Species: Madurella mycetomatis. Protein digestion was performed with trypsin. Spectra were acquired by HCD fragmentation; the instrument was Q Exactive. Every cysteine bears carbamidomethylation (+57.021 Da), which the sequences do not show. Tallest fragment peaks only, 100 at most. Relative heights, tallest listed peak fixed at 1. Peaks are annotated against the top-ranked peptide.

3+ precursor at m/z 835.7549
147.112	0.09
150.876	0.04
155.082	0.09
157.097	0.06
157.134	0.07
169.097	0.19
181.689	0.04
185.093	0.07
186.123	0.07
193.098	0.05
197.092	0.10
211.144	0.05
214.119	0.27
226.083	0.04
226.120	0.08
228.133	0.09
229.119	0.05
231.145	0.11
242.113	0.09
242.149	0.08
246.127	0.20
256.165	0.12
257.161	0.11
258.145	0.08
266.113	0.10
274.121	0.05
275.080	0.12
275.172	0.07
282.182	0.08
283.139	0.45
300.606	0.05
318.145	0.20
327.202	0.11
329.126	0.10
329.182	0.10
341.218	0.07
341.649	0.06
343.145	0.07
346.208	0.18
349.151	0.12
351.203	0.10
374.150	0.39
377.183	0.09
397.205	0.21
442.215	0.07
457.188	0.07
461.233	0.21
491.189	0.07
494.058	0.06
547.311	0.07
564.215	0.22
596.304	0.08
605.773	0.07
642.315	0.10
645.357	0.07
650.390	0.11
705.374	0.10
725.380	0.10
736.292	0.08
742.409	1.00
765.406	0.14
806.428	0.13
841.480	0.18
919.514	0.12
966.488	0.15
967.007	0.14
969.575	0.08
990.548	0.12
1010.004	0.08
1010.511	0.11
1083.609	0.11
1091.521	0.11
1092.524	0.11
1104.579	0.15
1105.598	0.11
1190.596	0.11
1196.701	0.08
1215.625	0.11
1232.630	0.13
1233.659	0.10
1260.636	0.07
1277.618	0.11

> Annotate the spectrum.
m/z 147.112: y(1)
m/z 275.172: y(2)
m/z 346.208: y(3)
m/z 461.233: y(4)
m/z 645.357: y(6)
m/z 742.409: y(7)
m/z 841.480: y(8)
m/z 969.575: y(9)
m/z 1083.609: y(10)
m/z 1196.701: y(11)
m/z 1010.004: y(19)++
m/z 214.119: b(2)
m/z 374.150: b(3)
m/z 257.161: y(2)-H2O
m/z 258.145: y(2)-NH3
m/z 329.182: y(3)-NH3
m/z 725.380: y(7)-NH3
m/z 197.092: b(2)-NH3
m/z 186.123: a(2)
m/z 242.113: int(SPG)
m/z 282.182: int(PAL)
m/z 318.145: int(PGY)
m/z 397.205: int(PALD)
m/z 564.215: int(PGYMD)
m/z 596.304: int(PALDAQ)
m/z 1010.511: y(19)++ 13C

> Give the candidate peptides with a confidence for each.
VNCISPGYMDTALNKVPALDAQK
ID confidence: firm, 99%
Competing matches: none in contention

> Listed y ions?
y1, y2, y3, y4, y6, y7, y8, y9, y10, y11 and y19.

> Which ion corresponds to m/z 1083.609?
m/z 1083.609 represents y(10), namely the last 10 residues (NKVPALDAQK), charge 1+.

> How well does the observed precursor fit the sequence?
The calculated m/z equals 835.7541; accordingly, the error equals +1.0 ppm.

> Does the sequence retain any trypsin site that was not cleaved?
The count is 1, after K15.